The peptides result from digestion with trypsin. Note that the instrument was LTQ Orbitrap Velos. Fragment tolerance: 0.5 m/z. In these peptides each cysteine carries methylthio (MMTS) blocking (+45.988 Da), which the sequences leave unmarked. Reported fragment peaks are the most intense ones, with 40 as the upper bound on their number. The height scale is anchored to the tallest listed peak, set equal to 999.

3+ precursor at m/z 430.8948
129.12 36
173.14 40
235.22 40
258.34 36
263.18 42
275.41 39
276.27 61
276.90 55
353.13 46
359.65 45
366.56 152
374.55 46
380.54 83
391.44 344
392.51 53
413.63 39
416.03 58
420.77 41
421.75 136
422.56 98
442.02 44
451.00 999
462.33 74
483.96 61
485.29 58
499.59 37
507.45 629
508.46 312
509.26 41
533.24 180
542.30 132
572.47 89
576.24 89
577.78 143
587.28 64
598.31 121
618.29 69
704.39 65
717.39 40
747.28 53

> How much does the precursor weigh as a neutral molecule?
Evaluating 3 × (m/z − 1.00728) gives 1289.663 Da.

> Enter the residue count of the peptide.
11 residues long.

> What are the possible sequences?
1. FKDPVKDGEQK (confidence 0.99)

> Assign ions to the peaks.
b2 276.27; b3 391.44; b3 iso1 392.51; b7^2 416.03; y8^2 451.00; y10^2 572.47; y5 576.24; b5 587.28; y6 704.39

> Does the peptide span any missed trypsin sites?
Cleavage did not occur after K2 and K6; the total is 2.

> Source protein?
H(+)-transporting two-sector ATPase (BEMITA_LOCUS5274, A0A7S5HGG1), residues 583 to 593.

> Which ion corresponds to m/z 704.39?
Identity of m/z 704.39: y6 - the last 6 residues (KDGEQK), charge 1+.